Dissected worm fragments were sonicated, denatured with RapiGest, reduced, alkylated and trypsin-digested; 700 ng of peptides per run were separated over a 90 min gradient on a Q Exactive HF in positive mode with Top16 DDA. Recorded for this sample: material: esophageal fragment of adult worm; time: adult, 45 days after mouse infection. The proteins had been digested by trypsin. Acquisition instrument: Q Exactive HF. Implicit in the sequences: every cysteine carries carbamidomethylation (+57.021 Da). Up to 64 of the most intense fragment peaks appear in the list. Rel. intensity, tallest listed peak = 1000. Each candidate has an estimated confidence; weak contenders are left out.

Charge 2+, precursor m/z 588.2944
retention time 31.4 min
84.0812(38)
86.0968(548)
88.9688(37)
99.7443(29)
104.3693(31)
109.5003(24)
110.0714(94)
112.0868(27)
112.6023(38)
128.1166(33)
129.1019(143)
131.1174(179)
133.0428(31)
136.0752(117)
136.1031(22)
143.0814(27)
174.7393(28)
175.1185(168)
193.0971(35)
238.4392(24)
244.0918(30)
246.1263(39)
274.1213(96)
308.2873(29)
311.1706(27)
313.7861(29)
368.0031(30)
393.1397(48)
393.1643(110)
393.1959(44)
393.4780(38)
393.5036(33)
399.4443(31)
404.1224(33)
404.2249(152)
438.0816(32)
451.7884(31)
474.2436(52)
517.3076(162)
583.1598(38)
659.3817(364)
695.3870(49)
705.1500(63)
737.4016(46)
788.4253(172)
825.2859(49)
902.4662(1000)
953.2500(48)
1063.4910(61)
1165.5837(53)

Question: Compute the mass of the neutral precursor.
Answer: 1174.574 Da, where the mass equals 2 times (m/z − 1.00728).

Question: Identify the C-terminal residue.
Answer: R (arginine).

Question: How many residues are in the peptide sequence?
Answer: Length: 11 residues.

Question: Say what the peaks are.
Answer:
m/z 175.1185: y1
m/z 404.2249: y4
m/z 517.3076: y5
m/z 659.3817: y7
m/z 788.4253: y8
m/z 902.4662: y9
m/z 274.1213: b2
m/z 246.1263: a2
m/z 143.0814: internal AA
m/z 244.0918: internal NE
m/z 404.1224: internal CNE
m/z 86.0968: immonium L/I
m/z 112.0868: immonium R-NH3
m/z 133.0428: immonium C(cam)

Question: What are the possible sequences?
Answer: LCNEAALSAAR [99%]

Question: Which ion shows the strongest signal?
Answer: m/z 902.4662 = y9; the last 9 residues (NEAALSAAR), charge 1+.

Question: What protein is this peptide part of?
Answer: Paraplegin (M41 family) (A0A3Q0KCW9), residues 501 to 511 (shared; other genes: 1).

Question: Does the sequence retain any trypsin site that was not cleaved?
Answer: The peptide contains none.

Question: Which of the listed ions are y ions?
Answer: y1, y4, y5, y7, y8 and y9.